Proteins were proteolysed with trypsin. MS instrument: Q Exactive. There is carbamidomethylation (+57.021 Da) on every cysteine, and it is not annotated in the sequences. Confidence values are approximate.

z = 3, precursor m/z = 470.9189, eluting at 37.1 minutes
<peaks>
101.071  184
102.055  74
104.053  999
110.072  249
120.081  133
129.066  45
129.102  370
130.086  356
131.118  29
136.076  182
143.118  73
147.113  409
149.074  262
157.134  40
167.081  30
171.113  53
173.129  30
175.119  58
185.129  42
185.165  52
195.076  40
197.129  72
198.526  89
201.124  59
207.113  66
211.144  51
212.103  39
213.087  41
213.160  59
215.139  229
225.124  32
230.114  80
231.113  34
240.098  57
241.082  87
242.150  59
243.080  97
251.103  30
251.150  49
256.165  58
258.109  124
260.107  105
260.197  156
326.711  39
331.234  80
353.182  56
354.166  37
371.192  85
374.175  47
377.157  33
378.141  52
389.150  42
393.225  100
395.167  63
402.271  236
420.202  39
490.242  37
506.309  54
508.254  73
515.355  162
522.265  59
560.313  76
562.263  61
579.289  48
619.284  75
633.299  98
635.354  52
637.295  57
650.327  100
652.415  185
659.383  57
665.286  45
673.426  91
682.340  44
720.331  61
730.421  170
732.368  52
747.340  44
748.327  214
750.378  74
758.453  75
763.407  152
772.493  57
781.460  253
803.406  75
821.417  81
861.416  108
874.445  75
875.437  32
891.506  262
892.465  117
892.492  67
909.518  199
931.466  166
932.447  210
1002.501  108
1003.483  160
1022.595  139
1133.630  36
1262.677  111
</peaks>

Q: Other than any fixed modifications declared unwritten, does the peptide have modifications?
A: Nope.

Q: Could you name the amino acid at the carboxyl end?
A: Residue: lysine (K).

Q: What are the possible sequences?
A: MQEIQEHIAAIK
How sure: 99%

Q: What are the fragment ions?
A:
- imm(Q), 101.071
- imm(E), 102.055
- imm(M), 104.053
- imm(H), 110.072
- y1-H2O, 129.102
- y1-NH3, 130.086
- y1, 147.113
- b2-NH3, 243.080
- IAA internal, 256.165
- b2, 260.107
- y2, 260.197
- y6(2+), 326.711
- y3, 331.234
- QEI-H2O internal, 353.182
- QEI internal, 371.192
- QEH-H2O internal, 377.157
- b3, 389.150
- HIAA internal, 393.225
- QEH internal, 395.167
- y4, 402.271
- IQEH internal, 508.254
- y5, 515.355
- y6, 652.415
- y7, 781.460
- y8-H2O, 891.506
- y8-NH3, 892.492
- y8, 909.518
- y9, 1022.595
- y10-H2O, 1133.630
- y11-NH3, 1262.677

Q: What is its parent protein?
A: Glucuronide permease (FUT82_00190, A0AAE6IRV8, Treponema phagedenis), residues 469 to 480; it is shared, with other genes numbering 1.

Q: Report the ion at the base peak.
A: The signal at m/z 104.053 corresponds to imm(M), namely the immonium ion of methionine.

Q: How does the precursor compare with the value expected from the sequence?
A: With a calculated m/z of 470.9185, the error comes to +0.8 ppm.